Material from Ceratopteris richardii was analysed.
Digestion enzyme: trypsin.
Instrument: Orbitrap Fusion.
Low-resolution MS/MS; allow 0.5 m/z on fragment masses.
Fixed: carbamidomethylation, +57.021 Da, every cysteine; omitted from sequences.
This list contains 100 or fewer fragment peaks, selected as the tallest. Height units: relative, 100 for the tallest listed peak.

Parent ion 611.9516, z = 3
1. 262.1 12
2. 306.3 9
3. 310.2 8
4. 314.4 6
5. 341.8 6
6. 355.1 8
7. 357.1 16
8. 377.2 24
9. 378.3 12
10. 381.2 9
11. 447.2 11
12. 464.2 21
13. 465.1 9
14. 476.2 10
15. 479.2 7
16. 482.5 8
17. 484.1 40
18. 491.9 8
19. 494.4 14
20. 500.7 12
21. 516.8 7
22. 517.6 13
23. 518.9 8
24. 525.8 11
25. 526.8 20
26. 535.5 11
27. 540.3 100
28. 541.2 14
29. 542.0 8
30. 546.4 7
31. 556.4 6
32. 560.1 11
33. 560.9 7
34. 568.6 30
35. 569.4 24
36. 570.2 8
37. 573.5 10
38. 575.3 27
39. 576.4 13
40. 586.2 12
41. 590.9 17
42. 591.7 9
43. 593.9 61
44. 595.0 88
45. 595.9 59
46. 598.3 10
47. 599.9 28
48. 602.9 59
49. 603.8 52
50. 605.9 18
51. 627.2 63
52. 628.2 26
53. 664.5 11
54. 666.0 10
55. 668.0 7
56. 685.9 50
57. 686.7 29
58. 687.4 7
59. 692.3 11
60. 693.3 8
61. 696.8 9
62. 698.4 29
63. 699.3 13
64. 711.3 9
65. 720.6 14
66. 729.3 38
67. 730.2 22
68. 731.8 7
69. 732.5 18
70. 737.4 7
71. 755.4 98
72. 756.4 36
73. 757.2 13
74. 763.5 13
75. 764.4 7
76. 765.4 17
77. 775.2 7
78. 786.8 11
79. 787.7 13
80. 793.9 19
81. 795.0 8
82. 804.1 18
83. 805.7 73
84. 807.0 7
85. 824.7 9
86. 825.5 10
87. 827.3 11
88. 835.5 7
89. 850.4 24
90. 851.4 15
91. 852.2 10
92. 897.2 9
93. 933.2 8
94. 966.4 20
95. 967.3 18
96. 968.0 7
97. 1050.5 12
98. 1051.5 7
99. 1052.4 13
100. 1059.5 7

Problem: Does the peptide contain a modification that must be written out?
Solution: No, nothing to report.

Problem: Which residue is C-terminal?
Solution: That is arginine (R).

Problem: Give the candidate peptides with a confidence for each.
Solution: HYLSYTSGGLGAYSDSR (prob. 99%)

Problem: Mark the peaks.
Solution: 540.3 b10++, 755.4 y7, 627.2 y5, 685.9 b13++, 484.1 b9++, 729.3 b14++, 756.4 y7 13C, 568.6 b11++, 698.4 y6, 628.2 y5 13C, 377.2 y3, 464.2 y4, 966.4 b9, 765.4 b6, 699.3 y6 13C, 262.1 y2, 535.5 y11++, 447.2 y4-NH3, 786.8 b15++, 491.9 y10++, 314.4 y5++

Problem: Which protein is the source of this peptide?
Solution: Aminotransferase class I/classII large domain-containing protein (KP509_25G051100, A0A8T2RS63), residues 92 to 108.